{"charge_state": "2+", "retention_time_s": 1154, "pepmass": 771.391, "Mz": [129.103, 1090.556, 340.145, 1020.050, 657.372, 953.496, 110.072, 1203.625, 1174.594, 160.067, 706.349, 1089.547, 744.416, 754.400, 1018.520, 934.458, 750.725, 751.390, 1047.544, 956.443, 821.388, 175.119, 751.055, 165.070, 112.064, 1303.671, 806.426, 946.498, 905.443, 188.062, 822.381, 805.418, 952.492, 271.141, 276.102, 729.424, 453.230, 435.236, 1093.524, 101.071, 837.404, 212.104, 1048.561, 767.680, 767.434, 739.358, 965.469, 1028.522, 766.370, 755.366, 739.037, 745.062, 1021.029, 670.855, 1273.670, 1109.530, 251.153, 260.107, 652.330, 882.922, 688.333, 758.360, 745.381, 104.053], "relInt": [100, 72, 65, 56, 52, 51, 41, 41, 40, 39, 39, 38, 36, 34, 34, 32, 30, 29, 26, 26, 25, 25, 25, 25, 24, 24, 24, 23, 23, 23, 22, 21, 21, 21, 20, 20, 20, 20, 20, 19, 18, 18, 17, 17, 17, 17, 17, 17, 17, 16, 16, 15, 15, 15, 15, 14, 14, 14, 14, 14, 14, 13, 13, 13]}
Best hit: MAHLHFVAAEPYR (almost certain, 99%)
Molecular formula: C71H104N20O17S; Monoisotopic mass: 1540.7609 Da; Bonds covered: 7 of 12; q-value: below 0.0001; From protein: Exo-alpha-sialidase (DEACI_2063, A0A8S0Y4R9); Position in protein: 149-161; Organism: Acididesulfobacillus acetoxydans; Residues the ladder does not order: M1-H3, A8-E10, P11-Y12
Labelled peaks: 175.12 -> y1, 435.24 -> y3, 706.35 -> y6, 805.42 -> y7, 952.49 -> y8, 1089.55 -> y9, 340.15 -> b3, 453.23 -> b4, 688.33 -> y6-H2O, 104.05 -> imm M, 110.07 -> imm H

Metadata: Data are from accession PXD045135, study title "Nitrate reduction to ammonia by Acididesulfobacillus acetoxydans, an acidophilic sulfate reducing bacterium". The sample analysed here came from Acididesulfobacillus acetoxydans. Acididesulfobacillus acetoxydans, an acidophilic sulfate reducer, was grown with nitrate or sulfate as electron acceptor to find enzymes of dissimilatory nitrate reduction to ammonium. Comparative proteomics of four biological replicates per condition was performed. Sample conditions: strain: DSM 29876; material: cells; medium: anoxic basal medium with glycerol and yeast extract; time: mid-exponential phase; treatment: nitrate as electron acceptor (20 mM nitrate). The proteins underwent trypsin digestion. Acquisition details: instrument Orbitrap Exploris 480, fragmentation HCD.